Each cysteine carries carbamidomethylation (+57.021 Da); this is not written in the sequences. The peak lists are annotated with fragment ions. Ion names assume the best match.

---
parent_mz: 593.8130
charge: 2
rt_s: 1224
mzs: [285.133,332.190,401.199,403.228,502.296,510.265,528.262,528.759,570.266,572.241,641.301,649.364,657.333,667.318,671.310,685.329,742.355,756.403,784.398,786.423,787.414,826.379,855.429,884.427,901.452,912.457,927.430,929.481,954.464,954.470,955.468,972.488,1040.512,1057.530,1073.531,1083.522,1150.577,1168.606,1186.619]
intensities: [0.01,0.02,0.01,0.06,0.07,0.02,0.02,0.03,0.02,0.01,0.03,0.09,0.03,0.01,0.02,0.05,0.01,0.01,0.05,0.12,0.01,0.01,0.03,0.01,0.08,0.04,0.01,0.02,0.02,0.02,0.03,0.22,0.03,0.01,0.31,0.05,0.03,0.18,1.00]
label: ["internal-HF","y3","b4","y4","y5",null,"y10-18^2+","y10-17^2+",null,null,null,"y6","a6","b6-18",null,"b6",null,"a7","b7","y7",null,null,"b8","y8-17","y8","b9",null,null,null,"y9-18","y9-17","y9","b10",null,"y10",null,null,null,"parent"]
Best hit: LTADHFVAGQK
Confidence in the match: 0.99
PTMs: none; Monoisotopic mass: 1185.6142 Da; Error: -2.3 ppm; Explained intensity: 83%; Bond coverage: 10 of 10; Measured neutral mass: 1185.611 Da; Order not fixed by the main ion series: none

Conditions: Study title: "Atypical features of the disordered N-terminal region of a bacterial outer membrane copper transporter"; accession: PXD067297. The sample material stems from Caulobacter vibrioides NA1000. Conditions of this sample: strain: NA1000; medium: PYE. The enzyme used for digestion was trypsin. The instrument used was timsTOF Pro.